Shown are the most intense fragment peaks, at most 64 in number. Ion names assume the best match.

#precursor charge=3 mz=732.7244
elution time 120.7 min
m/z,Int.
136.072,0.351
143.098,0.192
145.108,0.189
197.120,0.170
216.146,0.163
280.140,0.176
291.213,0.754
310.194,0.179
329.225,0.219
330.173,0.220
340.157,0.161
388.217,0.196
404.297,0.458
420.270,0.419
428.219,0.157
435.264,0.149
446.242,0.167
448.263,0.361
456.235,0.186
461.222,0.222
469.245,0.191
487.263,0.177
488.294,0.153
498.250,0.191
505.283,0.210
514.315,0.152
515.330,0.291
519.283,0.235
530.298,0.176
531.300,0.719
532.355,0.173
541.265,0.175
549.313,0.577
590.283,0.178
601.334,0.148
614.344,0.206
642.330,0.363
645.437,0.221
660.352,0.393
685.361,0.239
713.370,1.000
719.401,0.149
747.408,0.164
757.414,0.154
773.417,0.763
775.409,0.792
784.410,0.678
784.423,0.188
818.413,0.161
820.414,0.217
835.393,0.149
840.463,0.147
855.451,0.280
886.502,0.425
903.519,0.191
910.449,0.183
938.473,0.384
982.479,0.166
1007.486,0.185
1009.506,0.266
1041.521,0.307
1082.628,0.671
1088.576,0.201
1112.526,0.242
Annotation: 291.213 y1 +K[iTRAQ4plex]; 404.297 y2 +I; 532.355 y3 +Q; 645.437 y4 +L; 903.519 y6 +EE; 448.263 b3 +[iTRAQ4plex]-FGV; 549.313 b4 +T; 775.409 b6 +PE; 938.473 b7 +Y; 1009.506 b8 +A; 515.330 y3-NH3; 886.502 y6-NH3; 531.300 b4-H2O; 420.270 a3; 747.408 a6; 136.072 imm(Y); 145.108 cleaved tag
ID: [iTRAQ4plex]-FGVTPEYAVNAEELQIK[iTRAQ4plex]
Chance of being right: 99%
Molecular formula: C95[13C]6H158N22[15N]2O30; Intensity explained: 37%; Bond coverage: 10 of 16; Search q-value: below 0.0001

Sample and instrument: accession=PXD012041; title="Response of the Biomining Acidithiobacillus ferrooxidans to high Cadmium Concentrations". The biological material was derived from Acidithiobacillus ferrooxidans ATCC 53993. The sample: strain: ATCC 53993; material: cells; itraq mix: control (114), adapted to 100 mM CdSO4 (115), 60 min shock in 75 mM CdSO4 (116). Digestion of the proteins employed trypsin. Instrument | TripleTOF 5600.